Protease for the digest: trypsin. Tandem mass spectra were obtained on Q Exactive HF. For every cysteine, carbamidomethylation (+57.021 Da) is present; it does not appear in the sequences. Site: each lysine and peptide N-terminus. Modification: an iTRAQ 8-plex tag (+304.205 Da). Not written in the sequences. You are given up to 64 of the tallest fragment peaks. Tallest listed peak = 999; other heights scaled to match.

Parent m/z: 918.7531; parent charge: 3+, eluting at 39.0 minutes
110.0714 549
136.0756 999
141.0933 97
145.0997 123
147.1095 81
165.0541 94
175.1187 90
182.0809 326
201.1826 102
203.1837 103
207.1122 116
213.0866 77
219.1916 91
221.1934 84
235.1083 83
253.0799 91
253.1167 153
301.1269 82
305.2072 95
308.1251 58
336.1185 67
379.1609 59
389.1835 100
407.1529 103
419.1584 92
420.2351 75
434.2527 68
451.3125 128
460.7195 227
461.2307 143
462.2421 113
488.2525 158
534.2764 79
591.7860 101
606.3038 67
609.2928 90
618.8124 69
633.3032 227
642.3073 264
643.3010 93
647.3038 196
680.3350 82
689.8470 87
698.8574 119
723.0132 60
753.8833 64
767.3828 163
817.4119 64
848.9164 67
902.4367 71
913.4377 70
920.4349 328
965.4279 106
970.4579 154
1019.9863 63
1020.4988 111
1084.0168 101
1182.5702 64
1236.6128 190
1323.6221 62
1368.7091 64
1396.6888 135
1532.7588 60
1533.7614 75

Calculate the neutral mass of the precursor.
The calculation (m/z − 1.00728) × 3 returns 2753.237 Da.

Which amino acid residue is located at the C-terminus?
Y (tyrosine).

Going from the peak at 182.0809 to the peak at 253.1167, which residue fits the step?
The distance between the peaks is 71.0358, which fits the residue mass of alanine (A), 71.0371.

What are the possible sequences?
NDRDDYVTIHYENVQDGYAY
ID confidence: 99%

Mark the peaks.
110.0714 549 H immonium
136.0756 999 Y immonium
141.0933 97 none
145.0997 123 none
147.1095 81 none
165.0541 94 none
175.1187 90 none
182.0809 326 y1
201.1826 102 none
203.1837 103 none
207.1122 116 none
213.0866 77 none
219.1916 91 none
221.1934 84 none
235.1083 83 y2-H2O
253.0799 91 none
253.1167 153 y2
301.1269 82 internal HY
305.2072 95 none
308.1251 58 none
336.1185 67 internal DGY
379.1609 59 none
389.1835 100 none
407.1529 103 internal YEN
419.1584 92 none
420.2351 75 none
434.2527 68 none
451.3125 128 none
460.7195 227 b5²⁺
461.2307 143 none
462.2421 113 none
488.2525 158 none
534.2764 79 b2
591.7860 101 b7²⁺
606.3038 67 none
609.2928 90 none
618.8124 69 none
633.3032 227 b8-H2O²⁺
642.3073 264 b8²⁺
643.3010 93 none
647.3038 196 none
680.3350 82 none
689.8470 87 b9-H2O²⁺
698.8574 119 b9²⁺
723.0132 60 none
753.8833 64 none
767.3828 163 b10²⁺
817.4119 64 none
848.9164 67 b11²⁺
902.4367 71 b5-H2O
913.4377 70 b12²⁺
920.4349 328 b5
965.4279 106 none
970.4579 154 b13²⁺
1019.9863 63 b14²⁺
1020.4988 111 none
1084.0168 101 b15²⁺
1182.5702 64 b7
1236.6128 190 none
1323.6221 62 none
1368.7091 64 a9
1396.6888 135 b9
1532.7588 60 none
1533.7614 75 b10

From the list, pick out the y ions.
y1 and y2.

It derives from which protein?
Metalloendopeptidase (C7M84_020532, A0A3R7QAF3), residues 166 to 185.

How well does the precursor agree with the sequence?
That is an error of -5.0 ppm, since the calculated m/z is 918.7577.